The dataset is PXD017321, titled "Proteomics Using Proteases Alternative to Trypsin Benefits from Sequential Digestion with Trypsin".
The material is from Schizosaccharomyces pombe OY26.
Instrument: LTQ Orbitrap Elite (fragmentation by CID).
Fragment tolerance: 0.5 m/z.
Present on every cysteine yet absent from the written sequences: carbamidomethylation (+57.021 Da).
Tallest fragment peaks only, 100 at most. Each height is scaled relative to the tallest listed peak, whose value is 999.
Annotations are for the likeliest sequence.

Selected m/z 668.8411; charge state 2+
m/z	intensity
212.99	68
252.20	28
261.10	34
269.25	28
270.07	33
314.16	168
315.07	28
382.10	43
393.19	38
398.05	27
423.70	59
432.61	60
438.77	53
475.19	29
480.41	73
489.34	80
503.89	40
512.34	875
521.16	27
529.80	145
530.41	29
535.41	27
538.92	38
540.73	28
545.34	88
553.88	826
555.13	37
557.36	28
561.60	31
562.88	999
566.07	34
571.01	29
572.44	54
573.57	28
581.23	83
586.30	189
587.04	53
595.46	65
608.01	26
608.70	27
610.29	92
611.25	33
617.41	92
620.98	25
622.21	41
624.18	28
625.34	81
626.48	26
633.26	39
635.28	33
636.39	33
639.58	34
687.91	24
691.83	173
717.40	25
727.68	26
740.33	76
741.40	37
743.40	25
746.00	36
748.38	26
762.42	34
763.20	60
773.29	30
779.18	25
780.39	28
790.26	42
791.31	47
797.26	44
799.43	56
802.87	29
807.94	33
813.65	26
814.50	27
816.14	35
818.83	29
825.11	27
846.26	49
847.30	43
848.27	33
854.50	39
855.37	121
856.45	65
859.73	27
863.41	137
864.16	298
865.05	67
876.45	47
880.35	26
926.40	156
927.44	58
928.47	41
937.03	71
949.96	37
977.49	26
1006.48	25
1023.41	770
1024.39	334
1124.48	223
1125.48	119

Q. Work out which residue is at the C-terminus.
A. Glutamate, written E.

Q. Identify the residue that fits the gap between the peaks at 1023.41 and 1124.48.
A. The spacing comes out at 101.07. That corresponds to threonine (T), residue mass 101.05.

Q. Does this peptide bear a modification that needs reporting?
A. No, none to report.

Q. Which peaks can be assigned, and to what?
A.
- y10++, 562.88
- y4 or y9++, 512.34
- y10-H2O++, 553.88
- y9, 1023.41
- y9 isotope, 1024.39
- y10, 1124.48
- b11-H2O++, 586.30
- b3, 314.16
- y8, 926.40
- b10-H2O++, 529.80
- y7, 855.37
- y10 isotope, 1125.48
- y11-H2O++, 610.29
- y5, 625.34
- y6, 740.33
- y7 isotope, 856.45
- y8 isotope, 927.44
- b4-H2O, 393.19
- y6 isotope, 741.40
- y2, 261.10
- y5 isotope, 626.48

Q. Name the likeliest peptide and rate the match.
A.
1. VLTPADDINHIE, probability 0.99

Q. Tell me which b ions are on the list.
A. b3.

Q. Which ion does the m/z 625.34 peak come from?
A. The peak at m/z 625.34 belongs to y5, i.e. the last 5 residues (INHIE), charge 1+.

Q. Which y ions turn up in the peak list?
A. y2, y5, y6, y7, y8, y9 and y10.